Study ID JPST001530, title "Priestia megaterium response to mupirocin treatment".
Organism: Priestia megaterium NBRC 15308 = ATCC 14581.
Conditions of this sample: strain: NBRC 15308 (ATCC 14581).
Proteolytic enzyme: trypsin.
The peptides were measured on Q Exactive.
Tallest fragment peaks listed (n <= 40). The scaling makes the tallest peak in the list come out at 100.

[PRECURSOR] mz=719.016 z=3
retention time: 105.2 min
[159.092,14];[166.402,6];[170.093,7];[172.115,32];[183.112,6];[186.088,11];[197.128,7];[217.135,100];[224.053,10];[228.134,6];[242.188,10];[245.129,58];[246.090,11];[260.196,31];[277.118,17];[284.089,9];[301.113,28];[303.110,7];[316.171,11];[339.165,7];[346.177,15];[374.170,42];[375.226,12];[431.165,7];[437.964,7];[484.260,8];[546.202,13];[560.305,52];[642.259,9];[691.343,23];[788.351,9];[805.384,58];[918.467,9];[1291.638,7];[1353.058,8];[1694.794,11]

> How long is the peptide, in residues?
18 residues.

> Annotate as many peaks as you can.
y2 = 260.196, y3 = 375.226, y5 = 560.305, y6 = 691.343, y6²⁺ = 346.177, y7 = 805.384, y8 = 918.467, y11 = 1291.638, b2 = 245.129, b3 = 316.171, y2-H2O = 242.188, y7-NH3 = 788.351, a2 = 217.135, int AN = 186.088, int IN = 228.134, int NM = 246.090, int FE = 277.118, int GQD = 301.113, int NMG = 303.110, int PFE = 374.170, immonium W = 159.092

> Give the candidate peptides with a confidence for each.
MLANFWTPFEINMGQDIK
Probability: 99%
Alternative assignments: -

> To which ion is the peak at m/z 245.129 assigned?
At m/z 245.129 the ion is b2, which denotes the first 2 residues (ML), charge 1+.

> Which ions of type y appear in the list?
y2, y3, y5, y6, y7, y8 and y11.